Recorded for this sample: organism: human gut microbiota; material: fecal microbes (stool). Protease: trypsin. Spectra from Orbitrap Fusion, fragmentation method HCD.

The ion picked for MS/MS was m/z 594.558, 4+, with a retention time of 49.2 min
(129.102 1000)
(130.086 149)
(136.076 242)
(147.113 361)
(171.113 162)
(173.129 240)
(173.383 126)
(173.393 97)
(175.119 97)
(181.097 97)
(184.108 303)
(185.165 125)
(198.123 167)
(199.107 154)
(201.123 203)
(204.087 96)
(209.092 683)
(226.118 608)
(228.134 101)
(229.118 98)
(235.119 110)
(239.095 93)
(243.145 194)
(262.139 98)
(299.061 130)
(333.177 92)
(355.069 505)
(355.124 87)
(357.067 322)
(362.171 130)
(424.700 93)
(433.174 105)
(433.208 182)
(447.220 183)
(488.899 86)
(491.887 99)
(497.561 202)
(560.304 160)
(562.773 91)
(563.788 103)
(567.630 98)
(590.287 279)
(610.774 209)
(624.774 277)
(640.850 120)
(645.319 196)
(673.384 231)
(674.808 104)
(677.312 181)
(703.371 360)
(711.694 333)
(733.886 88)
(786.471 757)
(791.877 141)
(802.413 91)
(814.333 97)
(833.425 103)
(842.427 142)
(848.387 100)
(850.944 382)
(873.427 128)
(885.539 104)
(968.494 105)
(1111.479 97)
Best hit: NKPTYAPHADSGNHVIIINADK
P(correct): 99%
Elemental formula: C104H163N31O33
Calculated mass: 2374.2030 Da
Share of listed intensity explained: 48%
Cleavages seen: 14 of 21
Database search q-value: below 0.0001
Measured neutral mass: 2374.203 Da
Marked peaks: y1-H2O (129.102), y1-NH3 (130.086), imm Y (136.076), y1 (147.113), b2-NH3 (226.118), b2 (243.145), y2 (262.139), y3 (333.177), PTY internal (362.171), PTYA internal (433.208), y4 (447.220), b14^3 (497.561), y5 (560.304), y16^3 (567.630), y12^2 (640.850), y6 (673.384), b13^2 (677.312), y20^3 (711.694), y14^2 (733.886), y7 (786.471), y15^2 (802.413), y16-NH3^2 (842.427), y16^2 (850.944), y8 (885.539)